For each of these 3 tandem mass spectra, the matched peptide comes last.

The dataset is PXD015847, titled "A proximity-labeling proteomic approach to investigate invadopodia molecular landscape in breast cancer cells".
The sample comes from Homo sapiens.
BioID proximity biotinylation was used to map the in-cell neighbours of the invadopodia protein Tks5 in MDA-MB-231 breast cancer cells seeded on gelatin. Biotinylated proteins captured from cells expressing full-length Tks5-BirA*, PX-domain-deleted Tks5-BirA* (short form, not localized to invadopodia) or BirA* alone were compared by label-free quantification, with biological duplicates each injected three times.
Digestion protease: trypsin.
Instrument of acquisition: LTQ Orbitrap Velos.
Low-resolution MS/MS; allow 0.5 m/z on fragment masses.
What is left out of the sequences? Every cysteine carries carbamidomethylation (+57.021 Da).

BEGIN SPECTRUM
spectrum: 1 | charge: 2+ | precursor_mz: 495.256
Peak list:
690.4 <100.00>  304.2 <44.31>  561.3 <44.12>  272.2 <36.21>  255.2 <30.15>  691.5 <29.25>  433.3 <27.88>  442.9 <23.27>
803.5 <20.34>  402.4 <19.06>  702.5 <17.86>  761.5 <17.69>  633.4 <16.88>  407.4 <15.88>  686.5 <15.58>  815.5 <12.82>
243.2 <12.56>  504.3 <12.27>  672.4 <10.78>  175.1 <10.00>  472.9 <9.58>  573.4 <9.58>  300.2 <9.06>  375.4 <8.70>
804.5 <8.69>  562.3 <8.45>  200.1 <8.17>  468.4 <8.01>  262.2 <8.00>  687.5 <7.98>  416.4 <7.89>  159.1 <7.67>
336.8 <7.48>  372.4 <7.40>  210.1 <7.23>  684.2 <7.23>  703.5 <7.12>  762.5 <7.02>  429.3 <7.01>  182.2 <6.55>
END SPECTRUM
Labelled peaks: 175.1 y1, 304.2 y2, 433.3 y3, 561.3 y4, 690.4 y5, 803.5 y6, 402.4 y6(2+), 300.2 b2, 429.3 b3, 686.5 b5, 815.5 b6, 672.4 y5-H2O, 336.8 y5-H2O(2+), 272.2 a2, 562.3 y4 13C, 687.5 b5 13C, 691.5 y5 13C, 804.5 y6 13C
Candidates:
- WLEKEER (prob. 0.99)
Intensity explained: 62% | Protein match: Focal adhesion kinase 1 (PTK2, Q05397) | Neutral mass: 988.497 Da | Order taken from the database: none

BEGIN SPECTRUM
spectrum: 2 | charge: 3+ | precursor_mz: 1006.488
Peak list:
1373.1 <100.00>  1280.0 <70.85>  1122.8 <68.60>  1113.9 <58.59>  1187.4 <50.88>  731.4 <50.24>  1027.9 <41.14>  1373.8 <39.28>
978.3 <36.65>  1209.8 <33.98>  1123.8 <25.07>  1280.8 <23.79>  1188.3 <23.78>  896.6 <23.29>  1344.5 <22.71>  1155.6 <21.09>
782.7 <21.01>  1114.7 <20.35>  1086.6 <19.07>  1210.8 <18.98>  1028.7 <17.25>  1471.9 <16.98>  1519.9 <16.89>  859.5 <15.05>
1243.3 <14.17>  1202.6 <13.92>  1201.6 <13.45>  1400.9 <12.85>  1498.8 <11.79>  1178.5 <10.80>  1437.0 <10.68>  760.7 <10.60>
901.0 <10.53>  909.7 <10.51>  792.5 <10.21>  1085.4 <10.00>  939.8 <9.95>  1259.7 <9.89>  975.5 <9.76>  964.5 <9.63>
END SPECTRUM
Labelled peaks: 782.7 y8, 896.6 y9, 1122.8 y11, 1209.8 y12, 1519.9 y14, 760.7 y14(2+), 909.7 y17(2+), 978.3 y18(2+), 1027.9 y19(2+), 1085.4 y20(2+), 1113.9 y21(2+), 1187.4 y22(2+), 1280.0 y24(2+), 1373.1 y26(2+), 792.5 b7, 964.5 b9, 1498.8 b14, 1202.6 b22(2+), 1344.5 y25(2+) or b25(2+), 1123.8 y11 13C, 1210.8 y12 13C
Candidates:
- CIGEGQFGDVHQGIYM[Oxidation]SPENPALAVAIK (prob. 0.99)
Intensity explained: 66% | Protein match: Focal adhesion kinase 1 (PTK2, Q05397) | Neutral mass: 3016.442 Da | Order taken from the database: C1-I2, G3-E4, G5-Q6, Q12-I14, Y15-M16, P18-E19, P21-A22, L23-K28

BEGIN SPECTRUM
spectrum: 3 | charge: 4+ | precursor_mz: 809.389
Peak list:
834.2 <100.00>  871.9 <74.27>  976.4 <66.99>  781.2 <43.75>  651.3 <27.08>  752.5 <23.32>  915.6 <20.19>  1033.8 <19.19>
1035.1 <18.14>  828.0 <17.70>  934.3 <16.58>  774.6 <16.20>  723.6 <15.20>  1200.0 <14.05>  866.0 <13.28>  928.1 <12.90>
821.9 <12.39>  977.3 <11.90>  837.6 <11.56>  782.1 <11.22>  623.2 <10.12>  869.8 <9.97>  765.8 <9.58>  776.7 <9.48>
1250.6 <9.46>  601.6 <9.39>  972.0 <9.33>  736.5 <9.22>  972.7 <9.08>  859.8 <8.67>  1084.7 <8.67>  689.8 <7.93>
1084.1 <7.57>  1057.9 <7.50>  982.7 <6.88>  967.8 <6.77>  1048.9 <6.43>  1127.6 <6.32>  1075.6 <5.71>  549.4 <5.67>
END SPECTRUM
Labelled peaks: 601.6 y11(2+), 821.9 y15(2+), 976.4 y18(2+), 651.3 y18(3+), 1033.8 y19(2+), 1084.1 y20(2+), 1127.6 y21(2+), 781.2 y22(3+), 1200.0 y23(2+), 834.2 y24(3+), 972.0 y27(3+), 623.2 b5, 736.5 b6
Candidates:
- SSFDWLTGSSTDPLVDHTSPSSDSLLFAHK (prob. 0.90)
Intensity explained: 47% | Protein match: DNA-dependent protein kinase catalytic subunit (PRKDC, P78527) | Neutral mass: 3233.527 Da | Order taken from the database: S1-F3, D4-W5, P13-V15, D16-S19, P20-K30